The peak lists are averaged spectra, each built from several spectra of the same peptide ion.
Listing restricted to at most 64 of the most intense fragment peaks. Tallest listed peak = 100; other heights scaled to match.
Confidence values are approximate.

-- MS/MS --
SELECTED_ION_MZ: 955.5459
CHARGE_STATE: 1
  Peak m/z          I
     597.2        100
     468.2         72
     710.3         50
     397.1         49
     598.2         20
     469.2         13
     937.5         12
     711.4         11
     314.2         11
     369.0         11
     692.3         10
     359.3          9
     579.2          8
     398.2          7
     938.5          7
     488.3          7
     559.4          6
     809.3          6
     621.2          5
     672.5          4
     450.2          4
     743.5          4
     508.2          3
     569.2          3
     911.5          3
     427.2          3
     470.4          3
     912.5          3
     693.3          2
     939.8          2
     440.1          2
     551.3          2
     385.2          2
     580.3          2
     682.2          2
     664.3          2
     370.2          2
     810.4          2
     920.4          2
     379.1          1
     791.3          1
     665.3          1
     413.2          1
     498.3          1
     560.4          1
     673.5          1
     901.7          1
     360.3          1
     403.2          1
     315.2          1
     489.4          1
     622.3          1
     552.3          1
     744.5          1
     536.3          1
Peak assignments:
359.3 → y3 +LVK
488.3 → y4 +E
397.1 → b4
468.2 → b5 +A
597.2 → b6 +E
710.3 → b7 +L
450.2 → b5-H2O
692.3 → b7-H2O
369.0 → a4
937.5 → precursor-H2O
360.3 → y3 iso1
398.2 → b4 iso1
469.2 → b5 iso1
489.4 → y4 iso1
598.2 → b6 iso1
693.3 → b7-H2O iso1
711.4 → b7 iso1
Suggested sequence: Q(-17.03)TALAELVK
How sure: confident
Chemical formula: C43H74N10O14 | Monoisotopic mass: 954.5386 Da | Intensity explained: 78% | Bond coverage: 4 of 8 | From protein: Albumin (Alb, P02770) | Position in protein: 550-558 | Taxon: Rattus norvegicus | Order taken from the database: Q1-L4, V8-K9

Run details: The sample material stems from Rattus norvegicus. Ion dissociation was performed by CID. MS2 resolution: low (0.5 m/z tolerance).